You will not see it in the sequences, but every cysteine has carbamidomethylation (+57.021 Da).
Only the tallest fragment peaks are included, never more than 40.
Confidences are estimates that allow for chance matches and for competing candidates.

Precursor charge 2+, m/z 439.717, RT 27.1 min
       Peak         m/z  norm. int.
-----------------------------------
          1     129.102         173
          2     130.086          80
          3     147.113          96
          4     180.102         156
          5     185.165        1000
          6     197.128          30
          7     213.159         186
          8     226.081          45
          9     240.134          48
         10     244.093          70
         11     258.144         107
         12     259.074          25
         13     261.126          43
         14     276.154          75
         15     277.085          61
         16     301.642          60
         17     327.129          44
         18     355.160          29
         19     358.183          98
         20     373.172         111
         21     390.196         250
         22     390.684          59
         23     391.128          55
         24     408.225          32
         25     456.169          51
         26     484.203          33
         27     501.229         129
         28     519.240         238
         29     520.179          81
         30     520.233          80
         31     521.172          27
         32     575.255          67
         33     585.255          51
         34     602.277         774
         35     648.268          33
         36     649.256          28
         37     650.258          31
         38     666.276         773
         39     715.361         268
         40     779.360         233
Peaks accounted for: 147.113 y1 +K, 276.154 y2 +E, 390.196 y3 +N, 519.240 y4 +E, 666.276 y5 +M(ox), 779.360 y6 +L, 213.159 b2 +VL, 129.102 y1-H2O, 130.086 y1-NH3, 258.144 y2-H2O, 373.172 y3-NH3, 501.229 y4-H2O, 602.277 y5-CH4SO, 648.268 y5-H2O, 715.361 y6-CH4SO, 185.165 a2, 226.081 int(EN-H2O), 244.093 int(EN), 259.074 int(M(ox)E-H2O), 261.126 int(LM(ox)), 277.085 int(M(ox)E), 391.128 int(M(ox)EN)
Possible peptides: {"VLM(ox)ENEK": "almost certain"}
Formula: C36H63N9O14S
Intensity explained: 83%
Bonds covered: 6 of 6
Organism: Homo sapiens
Neutral mass: 877.419 Da

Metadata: Sample: Homo sapiens. The peptides come from proteins digested with trypsin. Fragmentation used: HCD.